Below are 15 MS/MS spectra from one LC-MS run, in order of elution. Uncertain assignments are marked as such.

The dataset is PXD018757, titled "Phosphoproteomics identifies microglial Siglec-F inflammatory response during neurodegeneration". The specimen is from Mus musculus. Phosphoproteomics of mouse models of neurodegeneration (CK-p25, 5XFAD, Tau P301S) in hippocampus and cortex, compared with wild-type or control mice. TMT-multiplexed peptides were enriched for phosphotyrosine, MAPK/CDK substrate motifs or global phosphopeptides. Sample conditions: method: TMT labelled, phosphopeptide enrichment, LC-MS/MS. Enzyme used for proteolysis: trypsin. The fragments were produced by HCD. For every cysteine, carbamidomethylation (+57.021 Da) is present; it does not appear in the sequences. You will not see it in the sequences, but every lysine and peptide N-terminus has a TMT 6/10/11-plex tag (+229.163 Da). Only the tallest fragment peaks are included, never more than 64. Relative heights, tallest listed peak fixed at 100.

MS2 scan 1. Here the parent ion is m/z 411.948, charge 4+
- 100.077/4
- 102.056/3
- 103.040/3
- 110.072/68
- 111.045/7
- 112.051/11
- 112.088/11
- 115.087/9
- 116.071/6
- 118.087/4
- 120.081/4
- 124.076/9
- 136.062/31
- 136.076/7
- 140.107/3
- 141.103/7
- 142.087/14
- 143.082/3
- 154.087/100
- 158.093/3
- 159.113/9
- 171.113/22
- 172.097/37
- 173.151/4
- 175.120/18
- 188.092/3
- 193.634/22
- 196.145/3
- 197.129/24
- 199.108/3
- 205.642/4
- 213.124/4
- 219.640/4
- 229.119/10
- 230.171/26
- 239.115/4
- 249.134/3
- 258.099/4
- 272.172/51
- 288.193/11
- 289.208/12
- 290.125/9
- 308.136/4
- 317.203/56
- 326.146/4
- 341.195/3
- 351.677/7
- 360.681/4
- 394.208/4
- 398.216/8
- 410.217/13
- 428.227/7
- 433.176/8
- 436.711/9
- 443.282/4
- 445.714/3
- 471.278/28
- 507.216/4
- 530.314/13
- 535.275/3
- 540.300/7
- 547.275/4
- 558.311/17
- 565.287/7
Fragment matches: 175.120 is y1; 272.172 is y2; 317.203 is b1; 471.278 is b3; 558.311 is b4; 158.093 is y1-NH3; 341.195 is y3-H3PO4; 428.227 is y4-H3PO4; 565.287 is y5-H3PO4; 351.677 is y6-H3PO4 2+; 445.714 is y8-H3PO4 2+; 540.300 is b4-H2O; 289.208 is a1; 443.282 is a3; 530.314 is a4; 308.136 is internal STH-H2O; 326.146 is internal STH; 110.072 is immonium H; 112.088 is immonium R-NH3; 230.171 is whole tag
Possible sequences:
- SPGSVSTHHSS[Phospho]PR: 90%
- SPGSVSTHHS[Phospho]SPR: 10%
The site of the modification is ambiguous.
Mods: phosphorylation on S11
Theoretical neutral mass: 1643.7620 Da
Bonds covered: 5 of 12

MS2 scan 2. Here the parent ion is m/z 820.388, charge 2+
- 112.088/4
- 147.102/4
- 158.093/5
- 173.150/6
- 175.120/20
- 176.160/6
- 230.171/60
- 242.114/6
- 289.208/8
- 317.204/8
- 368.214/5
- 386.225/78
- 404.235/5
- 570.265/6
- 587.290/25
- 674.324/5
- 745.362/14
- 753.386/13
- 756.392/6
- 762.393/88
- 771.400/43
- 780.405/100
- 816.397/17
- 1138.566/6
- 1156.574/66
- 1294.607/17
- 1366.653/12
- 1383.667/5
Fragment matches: 175.120 is y1; 587.290 is y7; 674.324 is y8; 745.362 is y9; 816.397 is y10; 1156.574 is y14; 317.204 is b1; 158.093 is y1-NH3; 570.265 is y7-NH3; 1138.566 is y14-H2O; 386.225 is b2-H3PO4; 289.208 is a1; 771.400 is p-H3PO4 2+; 242.114 is internal PGS; 112.088 is immonium R-NH3; 230.171 is whole tag
Possible sequences:
- SS[Phospho]PGSVAASPSGGGGR: 95%
Mods: phosphorylation on S2
Theoretical neutral mass: 1638.7566 Da
Bonds covered: 7 of 15
Source protein: Oxysterol-binding protein-related protein 10 (Osbpl10, S4R1M9)
Location: 58-73

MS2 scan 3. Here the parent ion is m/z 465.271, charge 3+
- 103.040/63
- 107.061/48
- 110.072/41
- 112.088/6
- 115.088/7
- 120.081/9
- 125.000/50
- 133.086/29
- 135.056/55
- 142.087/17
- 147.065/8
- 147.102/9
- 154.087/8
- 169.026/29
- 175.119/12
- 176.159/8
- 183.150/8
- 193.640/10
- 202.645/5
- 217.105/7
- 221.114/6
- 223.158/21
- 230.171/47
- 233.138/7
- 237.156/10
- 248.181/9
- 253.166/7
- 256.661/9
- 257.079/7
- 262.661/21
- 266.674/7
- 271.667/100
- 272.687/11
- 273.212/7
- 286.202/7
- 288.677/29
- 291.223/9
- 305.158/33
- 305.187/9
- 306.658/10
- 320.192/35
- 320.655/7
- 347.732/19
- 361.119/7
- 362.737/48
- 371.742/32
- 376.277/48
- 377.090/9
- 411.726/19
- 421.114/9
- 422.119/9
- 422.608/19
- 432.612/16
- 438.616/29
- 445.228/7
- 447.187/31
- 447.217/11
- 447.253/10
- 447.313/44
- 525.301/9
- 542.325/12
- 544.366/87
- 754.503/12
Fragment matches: 376.277 is y1; 447.313 is y2; 544.366 is y3; 272.687 is y3 2+; 754.503 is y5; 193.640 is b1 2+; 237.156 is b2 2+; 320.655 is b3 2+; 542.325 is b3-H3PO4; 271.667 is b3-H3PO4 2+; 320.192 is b4-H3PO4 2+; 432.612 is p-H3PO4 3+; 112.088 is immonium R-NH3; 230.171 is whole tag
Possible sequences:
- RSS[Phospho]PLPAK: 95%
- RS[Phospho]SPLPAK: 5%
The site of the modification is ambiguous.
Mods: phosphorylation on S3
Theoretical neutral mass: 1392.7896 Da
Bonds covered: 6 of 7
Source protein: BAI1-associated protein 3 (Baiap3, Q80TT2)
Location: 213-220

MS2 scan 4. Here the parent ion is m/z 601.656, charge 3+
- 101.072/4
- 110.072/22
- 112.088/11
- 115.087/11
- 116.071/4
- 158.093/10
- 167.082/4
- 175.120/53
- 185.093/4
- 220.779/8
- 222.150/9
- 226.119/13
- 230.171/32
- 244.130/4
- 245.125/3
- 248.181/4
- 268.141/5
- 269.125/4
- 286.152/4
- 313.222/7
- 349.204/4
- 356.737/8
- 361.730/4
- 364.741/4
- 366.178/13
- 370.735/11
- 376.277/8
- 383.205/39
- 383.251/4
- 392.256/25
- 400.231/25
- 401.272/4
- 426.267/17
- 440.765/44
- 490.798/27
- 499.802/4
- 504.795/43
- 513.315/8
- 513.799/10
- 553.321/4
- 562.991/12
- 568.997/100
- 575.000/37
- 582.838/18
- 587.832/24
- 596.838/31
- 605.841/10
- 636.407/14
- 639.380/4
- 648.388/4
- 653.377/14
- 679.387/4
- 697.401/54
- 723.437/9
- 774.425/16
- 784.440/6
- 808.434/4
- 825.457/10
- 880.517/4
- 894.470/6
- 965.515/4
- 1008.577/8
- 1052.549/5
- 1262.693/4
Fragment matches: 175.120 is y1; 400.231 is y3; 513.315 is y4; 697.401 is y6; 349.204 is y6 2+; 825.457 is y7; 222.150 is b2 2+; 370.735 is b5 2+; 158.093 is y1-NH3; 286.152 is y2-NH3; 383.205 is y3-NH3; 679.387 is y6-H2O; 808.434 is y7-NH3; 965.515 is y9-H3PO4; 1052.549 is y10-H3PO4; 1262.693 is y12-H3PO4; 426.267 is b2-NH3; 636.407 is b4-NH3; 723.437 is b5-NH3; 361.730 is b5-H2O 2+; 880.517 is b7-H3PO4; 440.765 is b7-H3PO4 2+; 1008.577 is b8-H3PO4; 504.795 is b8-H3PO4 2+; 553.321 is b9-H3PO4 2+; 596.838 is b10-H3PO4 2+; 653.377 is b11-H3PO4 2+; 568.997 is p-H3PO4 3+; 167.082 is internal PS-H2O; 185.093 is internal PS; 226.119 is internal QP; 101.072 is immonium Q; 112.088 is immonium R-NH3; 230.171 is whole tag
Possible sequences:
- GRPLSAS[Phospho]QPSLPQR: 98%
Mods: phosphorylation on S7
Theoretical neutral mass: 1801.9403 Da
Bonds covered: 7 of 13
Source protein: Potassium/sodium hyperpolarization-activated cyclic nucleotide-gated channel 3 (Hcn3, O88705)
Location: 714-727

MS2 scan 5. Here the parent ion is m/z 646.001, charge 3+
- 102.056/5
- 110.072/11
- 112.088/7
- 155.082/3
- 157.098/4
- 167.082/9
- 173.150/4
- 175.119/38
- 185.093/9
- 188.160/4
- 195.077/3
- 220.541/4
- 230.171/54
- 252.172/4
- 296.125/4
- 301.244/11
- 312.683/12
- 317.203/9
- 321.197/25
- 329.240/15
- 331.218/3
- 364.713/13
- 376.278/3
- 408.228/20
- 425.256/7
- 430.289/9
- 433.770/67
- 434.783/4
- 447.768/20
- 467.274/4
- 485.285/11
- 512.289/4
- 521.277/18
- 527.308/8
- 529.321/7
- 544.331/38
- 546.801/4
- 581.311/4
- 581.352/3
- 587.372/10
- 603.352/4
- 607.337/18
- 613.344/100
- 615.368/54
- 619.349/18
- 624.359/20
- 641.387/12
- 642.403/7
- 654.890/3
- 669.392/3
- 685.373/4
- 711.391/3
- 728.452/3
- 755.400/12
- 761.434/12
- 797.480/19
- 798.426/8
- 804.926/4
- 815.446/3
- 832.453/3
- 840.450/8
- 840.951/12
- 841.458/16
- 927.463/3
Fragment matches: 175.119 is y1; 331.218 is y2; 641.387 is y6; 321.197 is y6 2+; 364.713 is y7 2+; 815.446 is y8; 408.228 is y8 2+; 521.277 is y10 2+; 329.240 is b1; 430.289 is b2; 544.331 is b3; 615.368 is b4; 728.452 is b5; 624.359 is y6-NH3; 312.683 is y6-NH3 2+; 711.391 is y7-NH3; 798.426 is y8-NH3; 927.463 is y9-NH3; 755.400 is y15-H3PO4 2+; 527.308 is b3-NH3; 797.480 is b6-H3PO4; 832.453 is b15-H3PO4 2+; 301.244 is a1; 587.372 is a4; 613.344 is p-H3PO4 3+; 155.082 is internal PG; 157.098 is internal GV; 167.082 is internal SP-H2O; 185.093 is internal SP; 467.274 is internal PGVGR; 102.056 is immonium E; 112.088 is immonium R-NH3; 230.171 is whole tag
Possible sequences:
- VTNAIS[Phospho]PESSPGVGRR: 99%
Mods: phosphorylation on S6
Theoretical neutral mass: 1934.9778 Da
Bonds covered: 11 of 15
Source protein: Pericentriolar material 1 protein (Pcm1, Q9R0L6)
Location: 60-75

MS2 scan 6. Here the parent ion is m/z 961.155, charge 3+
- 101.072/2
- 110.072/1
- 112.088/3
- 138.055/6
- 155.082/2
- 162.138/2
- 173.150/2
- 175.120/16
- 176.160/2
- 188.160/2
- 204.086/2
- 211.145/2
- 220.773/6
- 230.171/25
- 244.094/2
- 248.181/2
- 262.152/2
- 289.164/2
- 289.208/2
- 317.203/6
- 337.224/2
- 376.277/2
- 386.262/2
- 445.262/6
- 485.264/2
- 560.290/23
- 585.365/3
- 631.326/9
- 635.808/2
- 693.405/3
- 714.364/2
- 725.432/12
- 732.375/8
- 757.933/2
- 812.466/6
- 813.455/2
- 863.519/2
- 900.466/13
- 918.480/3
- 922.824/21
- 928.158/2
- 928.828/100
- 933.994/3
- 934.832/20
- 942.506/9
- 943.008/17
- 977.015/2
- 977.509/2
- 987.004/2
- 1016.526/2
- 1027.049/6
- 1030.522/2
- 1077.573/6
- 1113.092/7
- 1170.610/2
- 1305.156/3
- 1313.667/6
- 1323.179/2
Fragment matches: 175.120 is y1; 262.152 is y2; 725.432 is y7; 812.466 is y8; 585.365 is y9 2+; 693.405 is y11 2+; 942.506 is y16 2+; 317.203 is b1; 445.262 is b2; 560.290 is b3; 631.326 is b4; 732.375 is b5; 933.994 is y16-NH3 2+; 977.015 is y17-H3PO4 2+; 714.364 is b5-H2O; 900.466 is b7-H3PO4; 289.208 is a1; 101.072 is immonium Q; 112.088 is immonium R-NH3; 230.171 is whole tag; 943.008 is y16 2+ M+1; 977.509 is y17-H3PO4 2+ M+1
Possible sequences:
- SQDATVS[Phospho]PGSEQSEKSPGPIVSR: 95%
- SQDATVSPGS[Phospho]EQSEKSPGPIVSR: 5%
The site of the modification is ambiguous.
Mods: phosphorylation on S7
Theoretical neutral mass: 2880.4272 Da
Bonds covered: 12 of 22
Source protein: Zinc finger C3HC-type protein 1 (Zc3hc1, Q80YV2)
Location: 328-350

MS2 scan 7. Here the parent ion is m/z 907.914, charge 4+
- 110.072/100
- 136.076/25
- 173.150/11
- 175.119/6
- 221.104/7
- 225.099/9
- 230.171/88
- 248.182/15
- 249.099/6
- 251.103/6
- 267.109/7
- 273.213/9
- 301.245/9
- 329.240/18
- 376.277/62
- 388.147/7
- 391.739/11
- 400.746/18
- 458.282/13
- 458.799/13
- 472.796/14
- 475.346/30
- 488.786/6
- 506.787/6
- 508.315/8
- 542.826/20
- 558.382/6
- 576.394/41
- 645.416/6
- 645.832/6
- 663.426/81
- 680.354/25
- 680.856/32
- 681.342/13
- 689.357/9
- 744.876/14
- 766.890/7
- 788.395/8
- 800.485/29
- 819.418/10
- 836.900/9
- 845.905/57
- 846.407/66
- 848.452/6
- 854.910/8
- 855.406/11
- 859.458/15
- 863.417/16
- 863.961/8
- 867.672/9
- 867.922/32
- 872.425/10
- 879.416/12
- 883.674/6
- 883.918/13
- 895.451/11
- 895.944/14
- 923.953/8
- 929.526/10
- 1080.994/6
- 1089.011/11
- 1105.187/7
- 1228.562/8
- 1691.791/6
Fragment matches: 376.277 is y1; 475.346 is y2; 576.394 is y3; 663.426 is y4; 800.485 is y5; 400.746 is y5 2+; 929.526 is y6; 329.240 is b1; 458.282 is b2; 472.796 is b4 2+; 508.315 is b5 2+; 558.382 is y3-H2O; 645.416 is y4-H2O; 391.739 is y5-H2O 2+; 542.826 is b6-H3PO4 2+; 680.354 is b8-H3PO4 2+; 744.876 is b9-H3PO4 2+; 788.395 is b10-H3PO4 2+; 845.905 is b11-H3PO4 2+; 923.953 is b13-H3PO4 2+; 1089.011 is b16-H3PO4 2+; 301.245 is a1; 225.099 is internal HS; 249.099 is internal EH-H2O; 267.109 is internal EH; 388.147 is internal GTND; 110.072 is immonium H; 136.076 is immonium Y; 230.171 is whole tag; 680.856 is b8-H3PO4 2+ M+1; 846.407 is b11-H3PO4 2+ M+1
Possible sequences:
- VEKEAS[Phospho]CDESDVGTNDYDM[Oxidation]EHSTVK: 98%
Mods: phosphorylation on S6 and oxidation on M19
Theoretical neutral mass: 3627.6202 Da
Bonds covered: 10 of 24
Source protein: Zinc finger and BTB domain-containing protein 18 (Zbtb18, Q9WUK6)
Location: 274-298

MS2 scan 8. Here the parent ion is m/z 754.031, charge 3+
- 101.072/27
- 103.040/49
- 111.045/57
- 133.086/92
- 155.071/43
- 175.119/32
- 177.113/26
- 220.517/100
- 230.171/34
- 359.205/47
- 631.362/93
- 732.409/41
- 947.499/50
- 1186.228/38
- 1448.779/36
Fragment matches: 175.119 is y1; 359.205 is y3; 631.362 is b4; 732.409 is b5; 947.499 is b7; 101.072 is immonium Q; 230.171 is whole tag
Possible sequences:
- QSSVTSQSQDVASLSS[Phospho]PSR: 55%
- QSSVTSQSQDVAS[Phospho]LSSPSR: 15%
- QSSVTSQSQDVASLS[Phospho]SPSR: 10%
- QSSVTSQS[Phospho]QDVASLSSPSR: 5%
The site of the modification is ambiguous.
Source protein: Calcium-transporting ATPase (Atp2b2, S4R1C4)
Location: 1115-1133

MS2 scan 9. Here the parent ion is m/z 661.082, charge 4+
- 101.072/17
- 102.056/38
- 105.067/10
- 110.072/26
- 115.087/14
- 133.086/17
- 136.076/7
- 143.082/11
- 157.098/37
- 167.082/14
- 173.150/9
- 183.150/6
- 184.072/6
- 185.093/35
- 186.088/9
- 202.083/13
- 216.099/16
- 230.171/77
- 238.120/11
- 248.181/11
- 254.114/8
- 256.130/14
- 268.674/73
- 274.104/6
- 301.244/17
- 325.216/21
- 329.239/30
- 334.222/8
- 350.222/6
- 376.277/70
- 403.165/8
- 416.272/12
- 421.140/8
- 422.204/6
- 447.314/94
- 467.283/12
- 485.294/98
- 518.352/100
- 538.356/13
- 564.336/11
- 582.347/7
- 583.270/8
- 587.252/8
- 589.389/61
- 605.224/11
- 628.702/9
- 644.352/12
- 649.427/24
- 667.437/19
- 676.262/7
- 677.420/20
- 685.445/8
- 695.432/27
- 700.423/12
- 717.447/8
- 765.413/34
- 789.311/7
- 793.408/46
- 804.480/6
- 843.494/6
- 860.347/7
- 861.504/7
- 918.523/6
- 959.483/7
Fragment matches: 376.277 is y1; 447.314 is y2; 518.352 is y3; 589.389 is y4; 717.447 is y5; 804.480 is y6; 918.523 is y7; 329.239 is b1; 416.272 is b2; 583.270 is b3; 793.408 is b5; 700.423 is y5-NH3; 485.294 is b3-H3PO4; 582.347 is b4-H3PO4; 695.432 is b5-H3PO4; 959.483 is b7-H2O; 301.244 is a1; 765.413 is a5; 115.087 is internal AA-CO; 143.082 is internal AA; 157.098 is internal PS-CO; 167.082 is internal PS-H2O; 184.072 is internal NS-H2O; 185.093 is internal PS; 186.088 is internal AN; 202.083 is internal NS; 216.099 is internal SQ; 238.120 is internal PSA-H2O; 256.130 is internal PSA; 274.104 is internal SDA; 403.165 is internal PSAM[Oxidation]; 421.140 is internal AM[Oxidation]SD; 587.252 is internal PSPSAM[Oxidation]; 605.224 is internal PSAM[Oxidation]SD; 101.072 is immonium Q; 230.171 is whole tag
Possible sequences:
- VSS[Phospho]PLPSPSAM[Oxidation]SDAANSQAAAK: 98%
Mods: phosphorylation on S3 and oxidation on M11
Theoretical neutral mass: 2640.2872 Da
Bonds covered: 11 of 21
Source protein: Transcriptional repressor p66-beta (Gatad2b, Q8VHR5)
Location: 333-354

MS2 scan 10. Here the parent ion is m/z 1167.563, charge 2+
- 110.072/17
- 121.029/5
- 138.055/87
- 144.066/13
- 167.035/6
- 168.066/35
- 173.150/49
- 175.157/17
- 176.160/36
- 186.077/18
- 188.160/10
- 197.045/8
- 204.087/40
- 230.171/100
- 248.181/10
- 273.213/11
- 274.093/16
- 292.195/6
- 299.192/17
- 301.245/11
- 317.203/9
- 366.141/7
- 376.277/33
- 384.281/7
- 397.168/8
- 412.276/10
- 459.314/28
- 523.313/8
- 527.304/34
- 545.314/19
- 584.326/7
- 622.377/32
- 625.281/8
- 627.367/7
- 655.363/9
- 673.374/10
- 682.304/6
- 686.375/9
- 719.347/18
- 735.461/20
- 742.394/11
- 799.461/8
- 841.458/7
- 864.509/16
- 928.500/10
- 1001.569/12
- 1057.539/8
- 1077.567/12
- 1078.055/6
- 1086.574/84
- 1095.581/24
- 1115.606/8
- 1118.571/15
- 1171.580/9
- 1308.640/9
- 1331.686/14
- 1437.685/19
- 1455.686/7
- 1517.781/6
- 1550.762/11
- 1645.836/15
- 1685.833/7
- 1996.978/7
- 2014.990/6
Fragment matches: 376.277 is y1; 523.313 is y2; 686.375 is y3; 799.461 is y4; 928.500 is y5; 1308.640 is y8; 397.168 is b1; 625.281 is b3; 682.304 is b4; 459.314 is y2-CH4SO; 622.377 is y3-CH4SO; 735.461 is y4-CH4SO; 864.509 is y5-CH4SO; 1001.569 is y6-CH4SO; 1115.606 is y7-CH4SO; 1331.686 is y9-CH4SO; 1517.781 is y11-CH4SO; 1645.836 is y13-CH4SO; 412.276 is b2-H3PO4; 527.304 is b3-H3PO4; 584.326 is b4-H3PO4; 655.363 is b5-H3PO4; 742.394 is b6-H3PO4; 841.458 is b7-H3PO4; 1057.539 is b9-H3PO4; 1171.580 is b10-H3PO4; 1437.685 is b12-H3PO4; 719.347 is b12-H3PO4 2+; 1550.762 is b13-H3PO4; 1118.571 is p-H3PO4 2+; 110.072 is immonium H; 230.171 is whole tag
Possible sequences:
- S[Phospho]LDGASVSENHEIYM[Oxidation]K: 99%
Mods: phosphorylation on S1 and oxidation on M15
Theoretical neutral mass: 2333.1016 Da
Bonds covered: 9 of 15

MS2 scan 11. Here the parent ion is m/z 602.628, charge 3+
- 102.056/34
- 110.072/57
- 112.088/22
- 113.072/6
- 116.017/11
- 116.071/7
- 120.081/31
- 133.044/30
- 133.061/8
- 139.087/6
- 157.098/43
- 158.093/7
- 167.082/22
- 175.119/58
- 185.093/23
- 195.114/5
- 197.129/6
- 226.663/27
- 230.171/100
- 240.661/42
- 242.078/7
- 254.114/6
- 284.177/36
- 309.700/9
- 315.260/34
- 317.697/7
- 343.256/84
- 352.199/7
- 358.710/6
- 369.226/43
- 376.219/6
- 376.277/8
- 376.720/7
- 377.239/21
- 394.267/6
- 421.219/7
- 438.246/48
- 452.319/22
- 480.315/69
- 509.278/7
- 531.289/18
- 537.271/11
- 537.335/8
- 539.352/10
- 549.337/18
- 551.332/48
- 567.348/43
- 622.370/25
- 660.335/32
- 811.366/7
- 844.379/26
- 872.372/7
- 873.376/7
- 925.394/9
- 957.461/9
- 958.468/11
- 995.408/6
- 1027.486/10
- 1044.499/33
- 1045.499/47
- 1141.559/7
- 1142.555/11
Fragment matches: 175.119 is y1; 531.289 is y4; 660.335 is y5; 343.256 is b1; 480.315 is b2; 240.661 is b2 2+; 567.348 is b3; 284.177 is b3 2+; 376.219 is b5 2+; 158.093 is y1-NH3; 844.379 is y7-H3PO4; 957.461 is y8-H3PO4; 1044.499 is y9-H3PO4; 1141.559 is y10-H3PO4; 549.337 is b3-H2O; 315.260 is a1; 452.319 is a2; 539.352 is a3; 157.098 is internal SP-CO; 167.082 is internal SP-H2O; 185.093 is internal SP; 102.056 is immonium E; 110.072 is immonium H; 112.088 is immonium R-NH3; 230.171 is whole tag
Possible sequences:
- LHSPSLS[Phospho]DEENLR: 99%
Mods: phosphorylation on S7
Theoretical neutral mass: 1804.8559 Da
Bonds covered: 7 of 12
Source protein: 6-pyruvoyl tetrahydrobiopterin synthase (Pts, Q9R1Z7)
Location: 25-37

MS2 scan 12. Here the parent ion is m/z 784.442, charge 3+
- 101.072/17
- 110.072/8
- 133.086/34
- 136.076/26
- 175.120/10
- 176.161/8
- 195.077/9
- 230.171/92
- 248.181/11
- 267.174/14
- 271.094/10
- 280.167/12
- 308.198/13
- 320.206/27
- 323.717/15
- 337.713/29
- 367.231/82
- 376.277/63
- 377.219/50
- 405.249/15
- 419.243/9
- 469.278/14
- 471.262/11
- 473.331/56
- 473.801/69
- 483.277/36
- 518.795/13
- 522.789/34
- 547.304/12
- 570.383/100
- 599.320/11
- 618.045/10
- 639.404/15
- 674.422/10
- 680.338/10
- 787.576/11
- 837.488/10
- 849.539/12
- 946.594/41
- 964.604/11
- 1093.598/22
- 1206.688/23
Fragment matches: 376.277 is y1; 473.331 is y2; 570.383 is y3; 522.789 is y7 2+; 367.231 is b1; 674.422 is b4; 337.713 is b4 2+; 837.488 is b5; 419.243 is b5 2+; 483.277 is b6 2+; 518.795 is b7 2+; 1093.598 is b8; 547.304 is b8 2+; 1206.688 is b9; 639.404 is y4-H3PO4; 320.206 is y4-H3PO4 2+; 849.539 is y6-H3PO4; 946.594 is y7-H3PO4; 473.801 is y7-H3PO4 2+; 308.198 is internal PPL; 471.262 is internal PPLY; 599.320 is internal PPLYQ; 101.072 is immonium Q; 110.072 is immonium H; 136.076 is immonium Y; 230.171 is whole tag
Possible sequences:
- HPPLYQAGLTPPLS[Phospho]PPK: 99%
Mods: phosphorylation on S14
Theoretical neutral mass: 2350.2856 Da
Bonds covered: 11 of 16
Source protein: Proline-rich protein 12 (Prr12, E9PYL2)
Location: 1286-1302

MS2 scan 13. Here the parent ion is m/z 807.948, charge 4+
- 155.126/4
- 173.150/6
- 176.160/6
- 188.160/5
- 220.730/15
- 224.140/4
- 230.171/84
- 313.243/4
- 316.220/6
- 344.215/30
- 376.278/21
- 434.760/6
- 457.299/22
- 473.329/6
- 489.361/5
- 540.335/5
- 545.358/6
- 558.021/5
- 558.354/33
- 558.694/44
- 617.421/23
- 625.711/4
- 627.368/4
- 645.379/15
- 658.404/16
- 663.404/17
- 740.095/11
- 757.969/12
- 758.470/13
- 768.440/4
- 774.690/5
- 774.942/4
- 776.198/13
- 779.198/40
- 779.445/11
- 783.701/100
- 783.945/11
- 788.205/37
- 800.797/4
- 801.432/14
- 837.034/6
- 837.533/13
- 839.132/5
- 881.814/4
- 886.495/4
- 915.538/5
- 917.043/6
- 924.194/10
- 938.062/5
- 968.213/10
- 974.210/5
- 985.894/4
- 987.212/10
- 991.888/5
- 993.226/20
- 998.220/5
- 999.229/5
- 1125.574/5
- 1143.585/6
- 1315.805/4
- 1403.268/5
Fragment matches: 376.278 is y1; 489.361 is y2; 617.421 is y3; 545.358 is y5 2+; 1315.805 is y7; 658.404 is y7 2+; 837.034 is y8 2+; 938.062 is y10 2+; 625.711 is y10 3+; 663.404 is y11 3+; 344.215 is b1; 457.299 is b2; 645.379 is b4; 540.335 is b3-H2O; 627.368 is b4-H2O; 801.432 is b6-H3PO4; 1143.585 is b9-H3PO4; 316.220 is a1; 230.171 is whole tag
Possible sequences:
- NLTSSS[Phospho]LNDISDKPEKDQLK: 50%
- NLTSS[Phospho]SLNDISDKPEKDQLK: 45%
The site of the modification is ambiguous.
Source protein: Electrogenic sodium bicarbonate cotransporter 1 (Slc4a4, O88343)
Location: 252-271

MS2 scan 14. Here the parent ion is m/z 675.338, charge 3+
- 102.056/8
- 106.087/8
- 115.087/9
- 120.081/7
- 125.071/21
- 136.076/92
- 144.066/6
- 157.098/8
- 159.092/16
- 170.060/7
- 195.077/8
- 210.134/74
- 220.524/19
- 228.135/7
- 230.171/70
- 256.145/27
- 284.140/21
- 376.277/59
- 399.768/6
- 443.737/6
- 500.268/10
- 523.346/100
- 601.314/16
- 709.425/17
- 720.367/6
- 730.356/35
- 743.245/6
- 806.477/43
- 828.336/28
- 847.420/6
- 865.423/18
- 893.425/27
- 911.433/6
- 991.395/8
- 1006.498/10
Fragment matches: 376.277 is y1; 523.346 is y2; 709.425 is y3; 806.477 is y4; 828.336 is b5; 991.395 is b6; 500.268 is b3-H3PO4; 601.314 is b4-H3PO4; 730.356 is b5-H3PO4; 893.425 is b6-H3PO4; 1006.498 is b7-H3PO4; 228.135 is internal LN; 256.145 is internal PW-CO; 284.140 is internal PW; 102.056 is immonium E; 120.081 is immonium F; 136.076 is immonium Y; 159.092 is immonium W; 230.171 is whole tag
Possible sequences:
- SNS[Phospho]TEYLNPWFK: 50%
- S[Phospho]NSTEYLNPWFK: 30%
- SNST[Phospho]EYLNPWFK: 15%
The site of the modification is ambiguous.

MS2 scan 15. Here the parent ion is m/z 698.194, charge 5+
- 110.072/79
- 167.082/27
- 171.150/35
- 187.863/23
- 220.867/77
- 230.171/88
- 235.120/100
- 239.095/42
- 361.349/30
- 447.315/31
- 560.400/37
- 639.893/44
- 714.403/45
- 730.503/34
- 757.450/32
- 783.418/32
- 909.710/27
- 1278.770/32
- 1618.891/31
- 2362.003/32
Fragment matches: 447.315 is y2; 560.400 is y3; 730.503 is y5; 1278.770 is y10; 639.893 is y10 2+; 714.403 is b4; 783.418 is b5-H3PO4; 110.072 is immonium H; 230.171 is whole tag
Possible sequences:
- QEINS[Phospho]PTSTVVVIPSIPHPSLNHGLLAK: 50%
- something else: 50%